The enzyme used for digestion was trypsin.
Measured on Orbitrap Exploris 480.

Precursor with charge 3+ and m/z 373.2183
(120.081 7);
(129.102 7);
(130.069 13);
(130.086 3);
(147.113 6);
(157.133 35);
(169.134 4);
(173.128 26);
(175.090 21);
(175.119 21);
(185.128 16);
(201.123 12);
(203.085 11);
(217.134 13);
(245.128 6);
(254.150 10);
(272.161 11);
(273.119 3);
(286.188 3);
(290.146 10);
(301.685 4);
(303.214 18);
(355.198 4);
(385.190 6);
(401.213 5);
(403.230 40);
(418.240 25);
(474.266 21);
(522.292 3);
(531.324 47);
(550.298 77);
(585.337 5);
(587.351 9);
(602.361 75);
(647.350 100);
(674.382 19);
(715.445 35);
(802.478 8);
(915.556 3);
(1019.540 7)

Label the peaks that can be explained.
m/z 129.10: y1-H2O+
m/z 130.09: y1-NH3+
m/z 147.11: y1+
m/z 175.09: a2+
m/z 203.09: b2+
m/z 254.15: int. ALS-H2O
m/z 272.16: int. ALS
m/z 286.19: y2-NH3+
m/z 301.69: y5++
m/z 303.21: y2+
m/z 385.19: b4-H2O+
m/z 401.21: y3-NH3+
m/z 418.24: y3+
m/z 531.32: y4+
m/z 585.34: y5-NH3+
m/z 602.36: y5+
m/z 715.45: y6+
m/z 802.48: y7+
m/z 915.56: y8+

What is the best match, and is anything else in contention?
1. MALSLAIDRK	high, 99%

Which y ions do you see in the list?
y1, y2, y3, y4, y5, y6, y7 and y8.

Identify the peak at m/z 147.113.
m/z 147.113, ion y1+, the last residue (K), charge 1+.

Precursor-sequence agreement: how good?
Calculated m/z 373.2181 implies an error of +0.5 ppm.

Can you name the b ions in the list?
b2.